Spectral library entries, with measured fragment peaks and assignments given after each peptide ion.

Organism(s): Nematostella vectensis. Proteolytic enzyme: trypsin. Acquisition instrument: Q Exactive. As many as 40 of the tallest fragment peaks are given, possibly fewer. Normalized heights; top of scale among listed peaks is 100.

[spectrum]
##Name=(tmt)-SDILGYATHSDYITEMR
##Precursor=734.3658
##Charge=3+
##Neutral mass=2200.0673
- 110.071 = 100 imm(H)
- 136.075 = 53 imm(Y)
- 715.416 = 48 b5
- 1014.452 = 38 y8
- 306.158 = 27 y2
- 878.479 = 24 b6
- 432.228 = 23 b2
- 812.394 = 22 y6
- 175.118 = 21 y1
- 545.311 = 21 b3
- 658.395 = 18 b4
- 1151.511 = 18 y9
- 949.517 = 17 b7
- 927.420 = 16 y7
- 230.169 = 12 tag ion
- 2054.752 = 12
- 883.445 = 11
- 1050.562 = 11 b8
- 684.349 = 11
- 850.484 = 10 a6
- 1032.552 = 10 b8-H2O
- 1389.679 = 9 b11
- 239.113 = 8 internal-TH
- 120.080 = 8
- 536.248 = 7 y4
- 1133.500 = 7 y9-H2O
- 1252.557 = 7 y10
- 1310.613 = 7
- 459.238 = 6
- 289.132 = 6 y2-NH3
- 649.332 = 6 y5
- 225.097 = 5 internal-HS
- 158.092 = 5 y1-NH3
- 685.255 = 5
- 755.386 = 5
- 227.102 = 5
- 1371.672 = 4 b11-H2O
- 390.165 = 4
- 420.201 = 4
- 416.224 = 4
Posterior probability: 0.99

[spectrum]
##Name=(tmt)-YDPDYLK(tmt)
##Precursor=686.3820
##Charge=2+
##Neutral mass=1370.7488
- 230.169 = 100 tag ion
- 508.259 = 98 b2
- 864.499 = 78 y5
- 153.102 = 45
- 376.274 = 43 y1
- 201.105 = 39
- 652.421 = 35 y3
- 110.071 = 33
- 1214.629 = 31
- 1143.571 = 29
- 720.337 = 26 b4
- 175.118 = 24
- 870.475 = 21
- 698.392 = 17
- 393.232 = 16 b1
- 477.322 = 15
- 561.334 = 14
- 1274.610 = 13
- 799.438 = 13
- 365.237 = 13 a1
- 188.159 = 12
- 489.358 = 12 y2
- 985.505 = 11
- 229.100 = 11
- 883.401 = 10 b5
- 159.091 = 10
- 136.075 = 9 imm(Y)
- 133.043 = 9
- 436.274 = 9
- 767.385 = 8
- 979.527 = 7 y6
- 590.406 = 7
- 104.053 = 7
- 630.325 = 7
- 400.228 = 7
- 175.156 = 7
- 286.121 = 6
- 707.377 = 6
- 996.481 = 6 b6
- 1142.586 = 6
Posterior probability: 0.98

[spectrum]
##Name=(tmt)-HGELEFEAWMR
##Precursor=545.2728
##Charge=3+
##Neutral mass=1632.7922
- 553.291 = 100 b3
- 120.080 = 64 imm(F)
- 666.374 = 36 b4
- 563.273 = 34 y4
- 525.296 = 31 a3
- 102.055 = 31 imm(E)
- 367.227 = 28 b1
- 795.416 = 28 b5
- 175.118 = 26 y1
- 839.382 = 21 y6
- 692.315 = 21 y5
- 424.249 = 20 b2
- 159.091 = 17 imm(W)
- 230.169 = 13 tag ion
- 492.236 = 13 y3
- 638.379 = 12 a4
- 289.131 = 11 y2-NH3
- 249.122 = 11 internal-EF-CO
- 620.368 = 10
- 339.232 = 9 a1
- 306.158 = 9 y2
- 277.117 = 8 internal-EF
- 767.421 = 8 a5
- 968.424 = 7 y7
- 231.112 = 7
- 258.122 = 6 internal-AW
- 176.159 = 6
- 475.210 = 6 y3-NH3
- 674.305 = 6 y5-H2O
- 396.254 = 5 a2
- 243.133 = 5 internal-EL
- 348.153 = 5 internal-FEA
- 158.092 = 5 y1-NH3
- 110.071 = 5 imm(H)
- 950.414 = 4 y7-H2O
- 215.138 = 3 internal-EL-CO
- 777.405 = 3 b5-H2O
- 174.069 = 3
- 103.056 = 3
- 458.184 = 3
Posterior probability: 0.99

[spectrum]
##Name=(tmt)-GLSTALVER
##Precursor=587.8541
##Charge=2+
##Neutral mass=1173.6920
- 175.118 = 100 y1
- 1017.573 = 84
- 772.473 = 60 b6
- 659.390 = 57 b5
- 230.169 = 49 tag ion
- 1016.578 = 24
- 743.423 = 23
- 871.541 = 20 b7
- 287.191 = 14 b1
- 945.539 = 14
- 1000.588 = 13 b8
- 775.427 = 13 y7
- 112.087 = 12 imm(R-NH3)
- 110.071 = 12
- 158.092 = 12 y1-NH3
- 269.123 = 12
- 376.275 = 11
- 565.838 = 11
- 1156.688 = 11
- 400.275 = 10 b2
- 287.134 = 10 y2-NH3
- 116.070 = 10
- 188.159 = 9
- 358.217 = 9
- 102.055 = 8 imm(E)
- 321.193 = 8
- 414.760 = 8
- 372.279 = 8 a2
- 487.307 = 7 b3
- 428.757 = 7
- 463.306 = 7
- 999.556 = 7
- 570.343 = 6 b4-H2O
- 577.349 = 6
- 229.118 = 6 internal-VE
- 688.396 = 6 y6
- 136.075 = 6
- 115.086 = 5
- 856.508 = 5
- 176.159 = 5
Posterior probability: 0.99

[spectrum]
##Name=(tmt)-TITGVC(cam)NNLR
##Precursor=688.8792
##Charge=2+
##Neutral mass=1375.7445
- 230.169 = 100 tag ion
- 1218.614 = 89
- 175.118 = 61 y1
- 331.216 = 53 b1
- 933.453 = 36 y8
- 701.437 = 35 b5
- 176.159 = 31
- 1046.534 = 28 y9
- 602.369 = 28 b4
- 634.322 = 25
- 303.222 = 23 a1
- 376.274 = 22
- 444.300 = 21 b2
- 1147.576 = 20
- 1332.715 = 20
- 188.159 = 20
- 832.406 = 20 y7
- 1089.552 = 17 b8
- 133.043 = 15 imm(C(cam))
- 545.348 = 15 b3
- 1358.721 = 14
- 861.466 = 13 b6
- 287.191 = 13
- 1312.821 = 12
- 975.509 = 12 b7
- 629.416 = 12
- 1201.588 = 12
- 673.442 = 11 a5
- 742.499 = 11
- 158.092 = 10 y1-NH3
- 416.305 = 10 a2
- 572.395 = 9
- 769.428 = 8
- 275.080 = 8 internal-C(cam)N
- 643.373 = 8
- 112.087 = 8 imm(R-NH3)
- 804.427 = 7
- 271.175 = 7 y2-NH3
- 1174.595 = 7
- 676.317 = 6 y5
Posterior probability: 0.99

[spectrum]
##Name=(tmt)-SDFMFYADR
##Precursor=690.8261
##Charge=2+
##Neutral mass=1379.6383
- 175.118 = 100 y1
- 684.364 = 60
- 110.071 = 53
- 1223.512 = 46
- 136.075 = 41 imm(Y)
- 230.169 = 38 tag ion
- 710.335 = 31 b4
- 857.404 = 30 b5
- 120.081 = 28 imm(F)
- 949.421 = 27 y7
- 432.228 = 27 b2
- 547.306 = 25
- 272.171 = 24
- 783.433 = 21
- 579.297 = 17 b3
- 158.092 = 15 y1-NH3
- 1222.510 = 14
- 376.274 = 12
- 1206.528 = 11 b8
- 656.370 = 11
- 273.118 = 10 y2-NH3
- 112.087 = 10 imm(R-NH3)
- 1020.465 = 10 b6
- 188.159 = 9
- 176.159 = 8
- 1151.479 = 8
- 896.514 = 7
- 829.408 = 7 a5
- 505.318 = 7
- 1205.490 = 7
- 116.070 = 6
- 344.156 = 6 y3-NH3
- 261.155 = 6
- 682.340 = 5 a4
- 1222.642 = 5
- 289.206 = 5 a1
- 543.360 = 5
- 1064.443 = 5 y8
- 837.415 = 5
- 610.313 = 5
Posterior probability: 0.99